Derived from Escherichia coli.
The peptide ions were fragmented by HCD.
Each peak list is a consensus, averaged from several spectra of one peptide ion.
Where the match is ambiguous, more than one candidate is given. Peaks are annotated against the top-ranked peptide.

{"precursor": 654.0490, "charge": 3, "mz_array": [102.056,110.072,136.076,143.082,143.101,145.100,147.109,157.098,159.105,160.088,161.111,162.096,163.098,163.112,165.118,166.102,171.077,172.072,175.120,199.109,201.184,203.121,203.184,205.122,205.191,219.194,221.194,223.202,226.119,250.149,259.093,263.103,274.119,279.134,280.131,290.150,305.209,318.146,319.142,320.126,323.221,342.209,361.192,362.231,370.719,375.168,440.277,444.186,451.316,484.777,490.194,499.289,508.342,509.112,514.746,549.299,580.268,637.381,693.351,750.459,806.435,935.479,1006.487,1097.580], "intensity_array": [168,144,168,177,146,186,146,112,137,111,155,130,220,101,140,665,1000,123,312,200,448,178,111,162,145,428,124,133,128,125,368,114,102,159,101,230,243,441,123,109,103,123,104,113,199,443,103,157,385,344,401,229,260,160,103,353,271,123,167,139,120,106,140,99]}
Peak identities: 451.316 [y1], 549.299 [b8^2+], 484.777 [b7^2+], 508.342 [y2], 305.209 [intact tag], 499.289 [b2], 370.719 [b5^2+], 102.056 [E immonium], 110.072 [H immonium], 750.459 [y4], 250.149 [b2^2+], 342.209 [b4^2+], 637.381 [y3], 362.231 [b1], 1097.580 [b8]
Best match: [iTRAQ8plex]-GHIAGIDEILEGK[iTRAQ8plex]
Assignment confidence: near certain, 99%
Molecular formula: C73[13C]14H146N22[15N]2O26 | Theoretical neutral mass: 1959.1250 Da | Matched intensity: 23% | From protein: Periplasmic oligopeptide-binding protein OppA (oppA, P23843) | Position in protein: 142-154 | Organism: Escherichia coli | Order not shown by the fragments: I3-A4, I6-D7